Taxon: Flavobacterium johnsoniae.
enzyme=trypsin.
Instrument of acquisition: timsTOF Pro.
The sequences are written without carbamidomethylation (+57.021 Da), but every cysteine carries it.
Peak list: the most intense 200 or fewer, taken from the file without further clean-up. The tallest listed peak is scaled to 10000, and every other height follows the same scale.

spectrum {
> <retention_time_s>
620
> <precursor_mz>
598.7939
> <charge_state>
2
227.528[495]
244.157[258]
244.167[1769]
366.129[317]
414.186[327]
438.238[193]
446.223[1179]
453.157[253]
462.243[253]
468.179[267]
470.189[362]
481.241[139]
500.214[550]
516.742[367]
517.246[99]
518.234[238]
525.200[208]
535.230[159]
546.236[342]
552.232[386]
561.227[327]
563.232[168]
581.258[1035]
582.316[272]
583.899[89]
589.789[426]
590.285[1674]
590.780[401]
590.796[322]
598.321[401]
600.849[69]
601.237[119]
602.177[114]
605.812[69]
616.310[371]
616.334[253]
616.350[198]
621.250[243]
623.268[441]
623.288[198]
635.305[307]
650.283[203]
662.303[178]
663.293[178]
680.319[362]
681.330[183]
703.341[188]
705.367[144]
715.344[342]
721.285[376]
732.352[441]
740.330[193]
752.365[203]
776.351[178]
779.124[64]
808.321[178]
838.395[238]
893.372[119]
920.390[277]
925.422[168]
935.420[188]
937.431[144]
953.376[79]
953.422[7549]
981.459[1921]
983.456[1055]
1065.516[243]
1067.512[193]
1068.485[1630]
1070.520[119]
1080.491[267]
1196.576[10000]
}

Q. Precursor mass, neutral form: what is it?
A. Computed: 1195.573 Da. Method: (m/z − 1.00728) × 2.

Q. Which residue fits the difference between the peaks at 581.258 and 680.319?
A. Peak-to-peak difference 99.061; matches valine (V), residue mass 99.068.

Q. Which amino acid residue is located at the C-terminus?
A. K, lysine.

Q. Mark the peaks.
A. y2 at 244.167, int SYD at 366.129, y4 at 446.223, b10-H2O 2+ at 516.742, b10-H2O 2+ isotope at 517.246, b5 at 581.258, p-H2O 2+ at 589.789, p-NH3 2+ at 590.285, y6 at 616.334, b6-H2O at 662.303, b6-NH3 at 663.293, b6 at 680.319, b8 at 838.395, a9 at 925.422, b9-H2O at 935.420, b9 at 953.422, y9 at 981.459, y10 at 1068.485, p at 1196.576

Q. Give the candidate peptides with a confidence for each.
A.
#1 KSSYDVASDPK - 0.99